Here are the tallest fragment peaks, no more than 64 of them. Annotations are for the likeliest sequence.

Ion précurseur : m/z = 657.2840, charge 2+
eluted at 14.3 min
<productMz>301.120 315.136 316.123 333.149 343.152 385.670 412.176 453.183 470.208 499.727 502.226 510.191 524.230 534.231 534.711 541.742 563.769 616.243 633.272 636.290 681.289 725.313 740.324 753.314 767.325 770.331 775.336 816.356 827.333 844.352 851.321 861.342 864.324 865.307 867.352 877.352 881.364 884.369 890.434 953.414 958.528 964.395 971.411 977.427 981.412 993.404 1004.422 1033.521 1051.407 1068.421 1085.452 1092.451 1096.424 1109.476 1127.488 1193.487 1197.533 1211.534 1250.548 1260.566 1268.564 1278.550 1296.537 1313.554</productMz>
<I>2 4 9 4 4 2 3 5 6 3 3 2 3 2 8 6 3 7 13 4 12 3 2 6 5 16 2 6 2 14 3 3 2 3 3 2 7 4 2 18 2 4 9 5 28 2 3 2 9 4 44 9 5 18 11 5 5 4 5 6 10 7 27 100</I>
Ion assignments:
ion	m/z
precursor	1313.554
y8	1085.452
b8	981.412
b9	1109.476
y7-H2O	953.414
y5	770.331
b7	844.352
y4	633.272
b6	681.289
b9-NH3	1092.451
y7	971.411
y2-NH3	316.123
y8-NH3++	534.711
y4-NH3	616.243
y5-NH3	753.314
a7	816.356
y3	470.208
y3-NH3	453.183
y6	884.369
b3	343.152
y2	333.149
b8-NH3	964.395
y8-NH3	1068.421
b4-H2O	412.176
y6-NH3	867.352
y8-H2O++	534.231
y5++	385.670
b7-NH3	827.333
Likeliest peptide: DINSNHYHQW
Chance of being right: 0.99
Elemental formula: C58H76N18O18
Precursor mass error: -3.8 ppm
Stretches of unproven order: D1-I2

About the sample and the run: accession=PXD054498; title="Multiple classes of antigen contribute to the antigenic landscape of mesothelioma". The material is from Homo sapiens. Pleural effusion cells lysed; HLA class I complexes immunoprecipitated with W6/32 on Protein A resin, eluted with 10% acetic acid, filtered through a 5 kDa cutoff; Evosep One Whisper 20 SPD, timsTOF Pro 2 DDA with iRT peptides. Sample details: material: pleural effusion cells; clinical group: epithelioid malignant pleural mesothelioma; extract: HLA class I peptides (W6/32 immunoprecipitation). No digest: the peptides were measured without adding a protease. Instrument of acquisition: Bruker Daltonics timsTOF series.